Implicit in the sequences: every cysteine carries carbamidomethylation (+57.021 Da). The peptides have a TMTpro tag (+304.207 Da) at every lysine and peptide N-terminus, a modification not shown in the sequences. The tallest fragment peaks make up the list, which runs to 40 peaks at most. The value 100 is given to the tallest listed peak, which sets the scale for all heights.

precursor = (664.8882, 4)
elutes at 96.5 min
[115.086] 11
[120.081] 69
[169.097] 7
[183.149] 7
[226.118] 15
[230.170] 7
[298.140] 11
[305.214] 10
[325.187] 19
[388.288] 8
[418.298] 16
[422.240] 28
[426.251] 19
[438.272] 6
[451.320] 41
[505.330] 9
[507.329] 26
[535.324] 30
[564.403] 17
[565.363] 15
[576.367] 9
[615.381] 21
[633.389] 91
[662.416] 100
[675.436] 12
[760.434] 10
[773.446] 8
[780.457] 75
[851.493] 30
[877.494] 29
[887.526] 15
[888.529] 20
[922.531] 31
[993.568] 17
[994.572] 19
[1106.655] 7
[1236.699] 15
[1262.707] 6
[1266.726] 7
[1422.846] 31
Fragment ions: 451.320 y1, 565.363 y2, 662.416 y3, 887.526 y5, 418.298 b1, 505.330 b2, 633.389 b3, 780.457 b4, 851.493 b5, 922.531 b6, 993.568 b7, 1106.655 b8, 773.446 y4-NH3, 615.381 b3-H2O, 226.118 PQ internal, 325.187 PLN internal, 422.240 PPLN internal, 438.272 PLNL internal, 535.324 PPLNL internal, 120.081 imm. F, 305.214 whole tag, 994.572 b7 13C
Best hit: LSQFAAALEPPLNLPQPNK
Assignment confidence: confident, 99%
PTMs: only the fixed ones; Formula: C110[13C]14H200N26[15N]4O33; Calculated monoisotopic mass: 2655.5245 Da; Bonds covered: 12 of 18; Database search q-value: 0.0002; Observed mass: 2655.524 Da; Order not shown by the fragments: E9-L14, P15-Q16

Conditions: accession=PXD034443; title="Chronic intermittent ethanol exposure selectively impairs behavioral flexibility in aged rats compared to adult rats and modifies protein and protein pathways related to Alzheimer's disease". This one is from Rattus norvegicus. Recorded for this sample: material: hippocampus; time: young adult (8 weeks old at start); tmt mix: ethanol gavage and water gavage rats; fraction: 16. Protease used: trypsin. The mass spectrometer used for acquisition was Q Exactive HF.